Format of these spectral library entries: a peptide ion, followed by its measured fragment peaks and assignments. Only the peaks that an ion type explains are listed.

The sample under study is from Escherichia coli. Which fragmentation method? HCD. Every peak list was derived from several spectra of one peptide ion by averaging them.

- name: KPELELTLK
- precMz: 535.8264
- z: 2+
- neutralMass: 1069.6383
M/Z | Abund | label
129.1026 | 723 | y1-H2O
130.0869 | 241 | y1-NH3
147.1130 | 408 | y1
226.1550 | 145 | b2
260.1965 | 130 | y2
340.1839 | 99 | internal PEL
361.2455 | 106 | y3
469.2307 | 146 | internal PELE
471.7794 | 286 | y8(2+)
474.3271 | 134 | y4
526.8204 | 125 | parent-H2O(2+)
527.3165 | 263 | parent-NH3(2+)
582.3149 | 100 | internal PELEL
603.3698 | 63 | y5
683.3544 | 44 | internal PELELT
710.4017 | 62 | b6
716.4536 | 146 | y6
793.4474 | 98 | b7-H2O
811.4580 | 222 | b7
827.4804 | 42 | y7-H2O
845.5042 | 214 | y7
906.5324 | 43 | b8-H2O
924.5432 | 109 | b8
942.5522 | 999 | y8
Posterior probability: 99%

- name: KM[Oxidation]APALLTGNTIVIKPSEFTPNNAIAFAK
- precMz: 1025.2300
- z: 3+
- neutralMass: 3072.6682
M/Z | Abund | label
212.1394 | 94 | b2-CH4SO
218.1502 | 103 | y2
242.1857 | 159 | internal IK
276.1365 | 113 | b2
283.1764 | 84 | b3-CH4SO
347.1746 | 141 | b3
348.1912 | 107 | y3-NH3
365.2192 | 109 | y3
370.2102 | 130 | internal NAIA
436.2563 | 184 | y4
548.7956 | 156 | b11-H2O(2+)
557.8010 | 226 | b11(2+)
605.3392 | 122 | b12-H2O(2+)
614.3398 | 94 | b12(2+)
628.3560 | 110 | b6
663.8746 | 81 | b13(2+)
741.4371 | 136 | b7
817.9323 | 146 | y15(2+)
842.4684 | 104 | b8
945.5194 | 310 | y9
1003.8957 | 112 | parent-CH4SO(3+)
1046.5656 | 111 | y10
1114.5936 | 111 | b11
1193.6307 | 122 | y11
1227.6731 | 133 | b12
1262.7518 | 116 | b13-CH4SO
1326.7488 | 198 | b13
1364.2719 | 132 | y26(2+)
1375.8406 | 110 | b14-CH4SO
1399.7531 | 73 | y27(2+)
1409.7026 | 88 | y13
1439.8179 | 206 | b14
1506.7625 | 999 | y14
1634.8528 | 153 | y15
1747.9333 | 91 | y16
Posterior probability: 99%